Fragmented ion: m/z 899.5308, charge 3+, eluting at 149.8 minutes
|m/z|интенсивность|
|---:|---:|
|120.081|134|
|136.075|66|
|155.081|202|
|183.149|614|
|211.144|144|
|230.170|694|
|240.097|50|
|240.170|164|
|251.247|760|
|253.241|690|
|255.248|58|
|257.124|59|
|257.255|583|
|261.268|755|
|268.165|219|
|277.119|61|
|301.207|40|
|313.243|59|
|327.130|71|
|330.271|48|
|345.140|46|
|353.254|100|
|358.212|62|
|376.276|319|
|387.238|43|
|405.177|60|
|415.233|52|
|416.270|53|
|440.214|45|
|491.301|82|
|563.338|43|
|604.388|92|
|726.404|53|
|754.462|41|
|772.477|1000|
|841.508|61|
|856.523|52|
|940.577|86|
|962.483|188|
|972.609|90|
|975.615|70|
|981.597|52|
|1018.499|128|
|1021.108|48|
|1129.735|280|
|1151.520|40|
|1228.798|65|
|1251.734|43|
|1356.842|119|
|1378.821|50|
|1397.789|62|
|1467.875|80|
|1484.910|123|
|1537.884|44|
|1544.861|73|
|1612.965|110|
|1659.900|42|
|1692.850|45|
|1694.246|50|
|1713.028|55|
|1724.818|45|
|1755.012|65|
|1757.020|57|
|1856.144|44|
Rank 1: LGPIFEQSLVQQQVK[TMT6plex]PALDK[TMT6plex]
How sure: 0.98
Other contenders: n/a
Mods: a TMT 6/10/11-plex tag on K15 and a TMT 6/10/11-plex tag on K20
Chemical formula: C118[13C]8H208N28[15N]2O34
Matched intensity: 39%
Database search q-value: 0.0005
Taxon: Mytilus galloprovincialis
Residues whose order the peaks leave open: L1-P3, I4-L9, P16-A17
Annotation: 120.081 imm F | 230.170 whole tag | 240.170 a3 | 268.165 b3 | 327.130 int(EQS-18) | 345.140 int(EQS) | 358.212 int(PIF) | 376.276 y1 | 405.177 int(FEQ) | 415.233 int(GPIF) | 491.301 y2 | 604.388 y3 | 754.462 y5-18 | 772.477 y5 | 856.523 y11(2+) | 1129.735 y6 | 1228.798 y7 | 1356.842 y8 | 1467.875 y9-17 | 1484.910 y9 | 1612.965 y10

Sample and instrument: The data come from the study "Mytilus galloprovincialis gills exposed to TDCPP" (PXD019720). This one is from Mytilus galloprovincialis. Conditions of this sample: run type: fraction series; material: gills; mixed conditions: control, solvent control (acetone) and TDCPP 10 µg/L at 7 and 28 days; extract: high pH reversed-phase peptide fraction; fraction: fraction 6. Digested with trypsin. These spectra were measured on LTQ Orbitrap Elite.